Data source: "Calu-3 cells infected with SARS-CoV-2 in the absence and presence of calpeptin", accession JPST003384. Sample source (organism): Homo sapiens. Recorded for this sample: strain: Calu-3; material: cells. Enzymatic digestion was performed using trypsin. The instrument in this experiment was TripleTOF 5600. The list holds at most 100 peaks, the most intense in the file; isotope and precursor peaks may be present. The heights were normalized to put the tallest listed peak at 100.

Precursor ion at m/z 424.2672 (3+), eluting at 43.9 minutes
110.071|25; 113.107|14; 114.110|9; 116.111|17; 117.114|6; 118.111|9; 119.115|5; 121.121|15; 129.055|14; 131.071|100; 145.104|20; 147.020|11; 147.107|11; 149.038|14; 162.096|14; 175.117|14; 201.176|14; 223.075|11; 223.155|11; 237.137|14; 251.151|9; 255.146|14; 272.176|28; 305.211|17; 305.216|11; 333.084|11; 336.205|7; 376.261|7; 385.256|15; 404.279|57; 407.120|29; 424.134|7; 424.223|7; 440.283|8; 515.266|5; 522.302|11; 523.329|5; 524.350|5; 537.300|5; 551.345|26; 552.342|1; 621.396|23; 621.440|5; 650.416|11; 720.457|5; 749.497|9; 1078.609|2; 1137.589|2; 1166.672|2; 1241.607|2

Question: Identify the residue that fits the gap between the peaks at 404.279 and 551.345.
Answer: The spacing of 147.066 matches phenylalanine (F), whose residue mass is 147.068.

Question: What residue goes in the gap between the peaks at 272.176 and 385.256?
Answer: Observed difference: 113.080. Matching residue: leucine or isoleucine (L/I). Residue mass: 113.084.

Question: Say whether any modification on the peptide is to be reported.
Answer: Reportable modification: yes; an iTRAQ 8-plex tag on the N-terminus.

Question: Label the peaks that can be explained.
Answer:
mz,ion
175.117,y1
272.176,y2
385.256,y3
720.457,y6
404.279,b1
551.345,b2
650.416,b3
749.497,b4
255.146,y2-17
336.205,int VVH
110.071,imm. H
305.211,whole tag
113.107,reporter
114.110,reporter
116.111,reporter
117.114,reporter
118.111,reporter
119.115,reporter
121.121,reporter

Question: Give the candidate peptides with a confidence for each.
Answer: [iTRAQ8plex]-VFVVHIPR [near certain]

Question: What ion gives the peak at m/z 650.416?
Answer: m/z 650.416 = b3; the first 3 residues (VFV), charge 1+.

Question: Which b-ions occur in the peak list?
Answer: b1, b2, b3 and b4.